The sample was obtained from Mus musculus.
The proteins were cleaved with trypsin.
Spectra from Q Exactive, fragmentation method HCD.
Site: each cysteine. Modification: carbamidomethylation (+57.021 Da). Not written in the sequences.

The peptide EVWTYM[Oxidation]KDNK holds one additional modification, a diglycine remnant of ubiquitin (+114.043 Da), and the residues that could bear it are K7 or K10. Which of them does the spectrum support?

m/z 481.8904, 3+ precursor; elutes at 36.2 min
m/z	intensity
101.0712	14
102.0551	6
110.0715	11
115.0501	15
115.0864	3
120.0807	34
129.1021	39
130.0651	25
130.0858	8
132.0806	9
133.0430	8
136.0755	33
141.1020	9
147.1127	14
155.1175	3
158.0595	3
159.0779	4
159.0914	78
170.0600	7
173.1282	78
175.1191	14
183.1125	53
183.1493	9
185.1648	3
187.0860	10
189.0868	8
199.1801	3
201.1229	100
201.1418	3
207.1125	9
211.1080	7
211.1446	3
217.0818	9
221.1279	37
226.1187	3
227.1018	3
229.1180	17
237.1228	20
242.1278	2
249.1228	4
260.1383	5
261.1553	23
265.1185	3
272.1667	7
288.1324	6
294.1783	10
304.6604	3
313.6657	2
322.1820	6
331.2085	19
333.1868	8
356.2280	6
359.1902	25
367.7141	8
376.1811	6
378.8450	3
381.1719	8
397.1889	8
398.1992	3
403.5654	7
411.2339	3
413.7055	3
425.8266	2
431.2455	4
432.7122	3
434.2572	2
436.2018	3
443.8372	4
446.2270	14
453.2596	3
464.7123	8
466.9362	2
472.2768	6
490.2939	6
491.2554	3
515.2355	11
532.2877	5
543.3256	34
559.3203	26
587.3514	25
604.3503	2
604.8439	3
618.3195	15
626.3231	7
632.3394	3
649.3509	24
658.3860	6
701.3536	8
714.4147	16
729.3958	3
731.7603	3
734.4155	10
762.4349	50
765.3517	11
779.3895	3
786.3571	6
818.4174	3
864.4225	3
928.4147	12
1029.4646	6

K7 accounts for y1 at 147.1127 and y3 at 376.1811, which K10 cannot do. Result: site K7, EVWTYM[Oxidation]K[GG]DNK.

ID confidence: 0.99
Interpreted peaks: {"147.1127": "y1 +K", "261.1553": "y2 +N", "376.1811": "y3 +D", "618.3195": "y4 +K[GG]", "765.3517": "y5 +M[Oxidation]", "928.4147": "y6 +Y", "464.7123": "y6^2", "1029.4646": "y7 +T", "515.2355": "y7^2", "229.1180": "b2 +EV", "129.1021": "y1-H2O", "130.0858": "y1-NH3", "701.3536": "y5-CH4SO", "864.4225": "y6-CH4SO", "432.7122": "y6-CH4SO^2", "211.1080": "b2-H2O", "397.1889": "b3-H2O", "102.0551": "a1", "201.1229": "a2", "136.0755": "imm(Y)", "159.0914": "imm(W)"}